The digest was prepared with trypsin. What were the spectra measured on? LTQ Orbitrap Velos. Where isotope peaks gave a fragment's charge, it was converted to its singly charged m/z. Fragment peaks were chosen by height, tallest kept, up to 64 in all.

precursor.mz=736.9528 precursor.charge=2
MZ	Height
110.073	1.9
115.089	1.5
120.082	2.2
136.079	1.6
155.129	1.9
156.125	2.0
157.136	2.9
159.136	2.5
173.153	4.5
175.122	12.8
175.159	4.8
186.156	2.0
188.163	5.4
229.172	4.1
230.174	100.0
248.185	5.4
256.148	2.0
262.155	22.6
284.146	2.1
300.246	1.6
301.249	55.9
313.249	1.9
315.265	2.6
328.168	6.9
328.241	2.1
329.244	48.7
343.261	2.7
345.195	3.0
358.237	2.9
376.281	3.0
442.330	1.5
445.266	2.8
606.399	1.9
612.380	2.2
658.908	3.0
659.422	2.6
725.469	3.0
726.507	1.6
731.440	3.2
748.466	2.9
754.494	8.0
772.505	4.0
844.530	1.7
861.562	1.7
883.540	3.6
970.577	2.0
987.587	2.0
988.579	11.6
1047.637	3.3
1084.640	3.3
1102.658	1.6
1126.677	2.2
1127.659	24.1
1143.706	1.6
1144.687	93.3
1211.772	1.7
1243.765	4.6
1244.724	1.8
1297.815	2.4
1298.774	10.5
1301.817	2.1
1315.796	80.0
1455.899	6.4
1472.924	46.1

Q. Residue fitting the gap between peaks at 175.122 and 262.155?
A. The distance between the peaks is 87.033, which fits the residue mass of serine (S), 87.032.

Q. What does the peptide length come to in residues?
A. Length: 8 residues.

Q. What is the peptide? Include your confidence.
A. (tmt)-VPWLK(tmt)Q(deam)SR (high)

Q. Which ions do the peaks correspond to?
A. y1 175.122, y2 262.155, y4 748.466, y6 1047.637, y7 1144.687, b1 329.244, b3 612.380, b4 725.469, b6 1211.772, b6²⁺ 606.399, y4-NH3 731.440, y5-NH3 844.530, y7-H2O 1126.677, y7-NH3 1127.659, a1 301.249, precursor 1472.924, internal-PW-CO 256.148, internal-PW 284.146, internal-PWLK(tmt) 754.494, internal-PWLK(tmt)Q(deam) 883.540, internal-PWLK(tmt)Q(deam)S 970.577, intact tag 230.174

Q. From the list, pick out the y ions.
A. y1, y2, y4, y6 and y7.

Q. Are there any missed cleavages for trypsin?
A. Missed cleavages: 1; C-terminal to K5.

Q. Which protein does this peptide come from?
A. Isoform 4 of Myelin basic protein (Mbp, P04370-4), residues 58 to 65.

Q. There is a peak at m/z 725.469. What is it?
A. What appears at m/z 725.469 is b4, namely the first 4 residues (VPWL), charge 1+.